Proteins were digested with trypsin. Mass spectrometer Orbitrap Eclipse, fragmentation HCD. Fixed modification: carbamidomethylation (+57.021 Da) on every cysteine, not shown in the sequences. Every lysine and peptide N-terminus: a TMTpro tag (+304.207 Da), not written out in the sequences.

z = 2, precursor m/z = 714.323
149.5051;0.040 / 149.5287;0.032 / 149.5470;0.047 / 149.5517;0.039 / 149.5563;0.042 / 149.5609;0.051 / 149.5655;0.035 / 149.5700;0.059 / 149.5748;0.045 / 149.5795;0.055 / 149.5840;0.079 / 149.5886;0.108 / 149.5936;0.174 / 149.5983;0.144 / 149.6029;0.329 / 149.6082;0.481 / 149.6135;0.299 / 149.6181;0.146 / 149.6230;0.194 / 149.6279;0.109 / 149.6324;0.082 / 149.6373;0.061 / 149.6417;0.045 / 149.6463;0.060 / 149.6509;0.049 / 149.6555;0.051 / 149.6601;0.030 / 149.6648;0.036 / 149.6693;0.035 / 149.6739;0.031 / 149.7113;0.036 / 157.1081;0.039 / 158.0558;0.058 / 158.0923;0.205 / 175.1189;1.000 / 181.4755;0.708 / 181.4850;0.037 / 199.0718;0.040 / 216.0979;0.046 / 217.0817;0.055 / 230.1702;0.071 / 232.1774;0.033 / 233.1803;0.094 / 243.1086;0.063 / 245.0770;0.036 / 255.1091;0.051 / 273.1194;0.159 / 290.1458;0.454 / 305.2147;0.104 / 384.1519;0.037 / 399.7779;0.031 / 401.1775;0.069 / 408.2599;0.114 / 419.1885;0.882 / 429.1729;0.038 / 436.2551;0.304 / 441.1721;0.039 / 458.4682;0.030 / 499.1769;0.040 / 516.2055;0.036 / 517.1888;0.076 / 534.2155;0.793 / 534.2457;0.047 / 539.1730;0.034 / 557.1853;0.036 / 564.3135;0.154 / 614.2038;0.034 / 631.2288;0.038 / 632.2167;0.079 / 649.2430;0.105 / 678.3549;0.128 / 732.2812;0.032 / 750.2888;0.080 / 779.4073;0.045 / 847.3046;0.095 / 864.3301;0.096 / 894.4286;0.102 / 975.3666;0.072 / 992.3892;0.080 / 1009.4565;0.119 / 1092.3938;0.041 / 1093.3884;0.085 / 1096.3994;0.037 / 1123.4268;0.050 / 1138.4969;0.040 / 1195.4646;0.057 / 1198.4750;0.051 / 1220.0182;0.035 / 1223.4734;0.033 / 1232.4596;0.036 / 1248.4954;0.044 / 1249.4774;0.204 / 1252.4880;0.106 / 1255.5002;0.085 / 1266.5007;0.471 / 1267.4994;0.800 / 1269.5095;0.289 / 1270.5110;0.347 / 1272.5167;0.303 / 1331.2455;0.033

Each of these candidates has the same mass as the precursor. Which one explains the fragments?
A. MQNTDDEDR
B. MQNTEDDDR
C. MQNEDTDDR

Candidate A: MQNTDDEDR. Matched b and y ions stand at 15 for A, 11 for B and 9 for C.

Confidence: 0.99
Interpreted peaks: y1-H2O+ = 157.1081; y1-NH3+ = 158.0923; y1+ = 175.1189; int(TD-H2O) = 199.0718; int(NT) = 216.0979; int(TD) = 217.0817; int(QN) = 243.1086; int(DE) = 245.0770; y2-NH3+ = 273.1194; y2+ = 290.1458; cleaved tag = 305.2147; y3-H2O+ = 401.1775; a1+ = 408.2599; y3+ = 419.1885; b1+ = 436.2551; y4-H2O+ = 516.2055; y4-NH3+ = 517.1888; y4+ = 534.2155; b2+ = 564.3135; y5-H2O+ = 631.2288; y5-NH3+ = 632.2167; y5+ = 649.2430; b3+ = 678.3549; y6-H2O+ = 732.2812; y6+ = 750.2888; b4+ = 779.4073; y7-NH3+ = 847.3046; y7+ = 864.3301; b5+ = 894.4286; y8-NH3+ = 975.3666; y8+ = 992.3892; b6+ = 1009.4565; b7+ = 1138.4969